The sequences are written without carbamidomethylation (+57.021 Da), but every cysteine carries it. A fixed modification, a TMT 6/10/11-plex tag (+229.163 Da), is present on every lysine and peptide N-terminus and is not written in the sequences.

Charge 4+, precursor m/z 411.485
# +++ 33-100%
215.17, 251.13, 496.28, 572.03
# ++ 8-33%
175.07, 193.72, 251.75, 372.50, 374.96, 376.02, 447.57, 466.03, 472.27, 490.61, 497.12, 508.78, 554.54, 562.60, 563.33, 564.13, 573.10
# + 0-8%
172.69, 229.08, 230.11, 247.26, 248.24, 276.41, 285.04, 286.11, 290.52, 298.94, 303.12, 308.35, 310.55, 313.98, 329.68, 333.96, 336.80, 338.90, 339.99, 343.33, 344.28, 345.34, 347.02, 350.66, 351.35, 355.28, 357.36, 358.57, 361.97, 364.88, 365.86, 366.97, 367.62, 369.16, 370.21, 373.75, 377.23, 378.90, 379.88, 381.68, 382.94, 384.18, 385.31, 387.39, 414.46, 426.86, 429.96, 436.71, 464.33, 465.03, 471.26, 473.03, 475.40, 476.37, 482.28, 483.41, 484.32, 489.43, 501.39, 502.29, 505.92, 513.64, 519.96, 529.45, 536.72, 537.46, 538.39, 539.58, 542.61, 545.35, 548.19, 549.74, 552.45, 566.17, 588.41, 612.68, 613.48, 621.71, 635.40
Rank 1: RDPDRVSSVVQR 95%
Chemical formula: C65[13C]4H120N23[15N]O22; Bond coverage: 3 of 11; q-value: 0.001; Organism: Pelagomonas calceolata
Peaks accounted for:
m/z 572.03: y10^2 or b8^2
m/z 251.13: b2^2 or y4^2
m/z 466.03: y8^2
m/z 193.72: b1^2
m/z 490.61: b11^3
m/z 175.07: y1

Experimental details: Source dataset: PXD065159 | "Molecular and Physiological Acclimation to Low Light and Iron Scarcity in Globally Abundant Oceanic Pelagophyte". The sample was sourced from Pelagomonas calceolata. Sample conditions: strain: CCMP1756; material: cells; medium: Aquil synthetic seawater; mixed conditions: iron replete, deplete and resupply at high and low light, day and night, plus pooled reference; fraction: 4. The proteins had been digested by trypsin. The fragmentation method was CID, and the measurements were made on LTQ Orbitrap Velos. Fragment masses are of low resolution, good to about 0.5 m/z.